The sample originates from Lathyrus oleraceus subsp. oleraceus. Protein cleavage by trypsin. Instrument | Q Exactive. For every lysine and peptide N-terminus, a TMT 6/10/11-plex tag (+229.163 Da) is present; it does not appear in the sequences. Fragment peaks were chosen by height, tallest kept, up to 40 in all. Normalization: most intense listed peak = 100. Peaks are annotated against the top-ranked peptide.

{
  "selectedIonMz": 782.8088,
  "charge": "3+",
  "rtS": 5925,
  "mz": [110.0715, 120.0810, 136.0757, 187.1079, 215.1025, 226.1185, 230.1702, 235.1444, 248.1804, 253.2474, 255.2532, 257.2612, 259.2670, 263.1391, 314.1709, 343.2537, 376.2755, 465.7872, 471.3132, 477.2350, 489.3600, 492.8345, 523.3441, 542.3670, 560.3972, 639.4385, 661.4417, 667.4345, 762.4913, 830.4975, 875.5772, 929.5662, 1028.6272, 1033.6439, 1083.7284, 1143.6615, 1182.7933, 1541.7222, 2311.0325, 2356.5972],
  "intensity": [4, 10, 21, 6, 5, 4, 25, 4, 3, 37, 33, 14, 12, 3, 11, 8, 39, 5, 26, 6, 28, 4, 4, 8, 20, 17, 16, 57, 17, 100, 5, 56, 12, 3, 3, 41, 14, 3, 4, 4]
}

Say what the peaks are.
376.2755: y(1), 489.3600: y(2), 560.3972: y(3), 661.4417: y(4), 762.4913: y(5), 875.5772: y(6), 1033.6439: y(8), 343.2537: b(1), 471.3132: b(2), 667.4345: b(4), 830.4975: b(5), 929.5662: b(6), 1028.6272: b(7), 1143.6615: b(8), 639.4385: a(4), 187.1079: int(VD-CO), 215.1025: int(VD), 226.1185: int(QP), 235.1444: int(VY-CO), 263.1391: int(VY), 314.1709: int(VVD), 477.2350: int(YVVD), 136.0757: immonium Y, 230.1702: cleaved tag

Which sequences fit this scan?
IQPVYVVDVASALTTALK - confident

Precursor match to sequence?
By calculation the m/z is 782.8065, which means an error of +3.0 ppm.